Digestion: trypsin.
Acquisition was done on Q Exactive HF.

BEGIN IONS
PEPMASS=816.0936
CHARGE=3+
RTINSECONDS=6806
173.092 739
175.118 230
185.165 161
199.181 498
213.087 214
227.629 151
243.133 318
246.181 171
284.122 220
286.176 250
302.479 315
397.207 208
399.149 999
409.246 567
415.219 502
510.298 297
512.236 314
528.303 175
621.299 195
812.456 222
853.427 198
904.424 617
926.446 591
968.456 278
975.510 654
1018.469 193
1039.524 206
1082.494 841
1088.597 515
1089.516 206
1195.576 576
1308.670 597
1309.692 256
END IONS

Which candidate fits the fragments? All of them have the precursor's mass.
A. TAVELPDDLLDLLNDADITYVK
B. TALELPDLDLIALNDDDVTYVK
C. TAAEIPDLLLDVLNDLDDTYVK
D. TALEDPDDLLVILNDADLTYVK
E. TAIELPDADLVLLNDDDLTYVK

It's E: TAIELPDADLVLLNDDDLTYVK.

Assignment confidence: 99%
Assignments: [(173.092, "b_2"), (213.087, "PD internal"), (243.133, "IE internal"), (246.181, "y_2"), (284.122, "PDA internal"), (286.176, "b_3"), (397.207, "b_4-H2O"), (399.149, "PDAD internal"), (409.246, "y_3"), (415.219, "b_4"), (510.298, "y_4"), (512.236, "PDADL internal"), (528.303, "b_5"), (853.427, "y_7"), (926.446, "b_9"), (968.456, "y_8"), (1039.524, "b_10"), (1082.494, "y_9"), (1195.576, "y_10"), (1308.670, "y_11")]
Probably co-isolated: AEIKDALAYLVAVANPADEMSVR/3 at m/z 816.10, with y_1 175.118, y_5 621.299, b_8 812.456, y_8 904.424, b_9 975.510, b_10 1088.597